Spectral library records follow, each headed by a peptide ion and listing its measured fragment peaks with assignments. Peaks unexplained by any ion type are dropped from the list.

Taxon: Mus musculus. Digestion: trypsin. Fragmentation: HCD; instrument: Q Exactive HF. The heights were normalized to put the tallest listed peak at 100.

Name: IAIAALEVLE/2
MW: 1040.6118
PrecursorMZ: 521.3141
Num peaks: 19
130.050 100 y1-H2O
148.061 67 y1
157.134 18 a2
185.129 26 b2
243.134 21 y2-H2O
256.166 21 AIA internal
261.142 35 y2
298.214 6 b3
314.171 10 ALE internal
327.203 36 AIAA internal
341.256 5 a4
342.203 8 y3-H2O
369.251 12 b4
385.206 11 AALE internal
412.294 6 a5
413.239 9 ALEV internal
440.288 28 b5
553.373 10 b6
682.411 11 b7
Reliability: 99%